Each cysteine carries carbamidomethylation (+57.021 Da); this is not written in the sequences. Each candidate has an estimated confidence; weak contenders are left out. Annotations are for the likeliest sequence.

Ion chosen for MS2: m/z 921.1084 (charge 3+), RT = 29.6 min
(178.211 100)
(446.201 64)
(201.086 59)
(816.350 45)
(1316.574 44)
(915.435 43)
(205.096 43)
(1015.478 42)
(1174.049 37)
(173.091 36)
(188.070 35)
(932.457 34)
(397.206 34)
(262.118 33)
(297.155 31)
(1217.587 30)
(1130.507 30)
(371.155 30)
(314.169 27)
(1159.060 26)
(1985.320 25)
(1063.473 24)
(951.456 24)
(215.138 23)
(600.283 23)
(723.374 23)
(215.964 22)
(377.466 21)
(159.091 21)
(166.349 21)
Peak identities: 205.096 is y1 +W | 262.118 is y2 +G | 446.201 is y4 +PS | 816.350 is y8 | 1015.478 is y10 +AK | 1130.507 is y11 +D | 1316.574 is y13 +DA | 1174.049 is y23++ | 201.086 is b2 +EA | 314.169 is b3 +L | 723.374 is b14++ | 397.206 is b4-H2O | 173.091 is a2 | 915.435 is parent-NH3+++ | 215.138 is internal LT | 297.155 is internal PAQ | 371.155 is internal PASD | 159.091 is Imm-W
Suggested sequence: EALTPGHDKTPAQVDADAKPASDPSGW
Reliability: high, 90%
Modifications: none; Chemical formula: C119H181N33O43; Calculated monoisotopic mass: 2760.2991 Da; Taxon: Mycolicibacterium smegmatis; Measured neutral mass: 2760.303 Da; Residues the ladder does not order: E1-A2, P5-V14, D15-A16, A18-K19, P20-D23, P24-S25

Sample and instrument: Organism of origin: Mycolicibacterium smegmatis. Experimental condition: material: cells; genotype: wild type (untagged); time: stationary phase (24 h); medium: Middlebrook 7H9 with 0.2% glycerol and 0.05% Tween 80; extract: anti-FLAG immunoprecipitation eluate. Protein digestion was performed with trypsin. Instrument used: Orbitrap Fusion Lumos. Fragmentation used: HCD.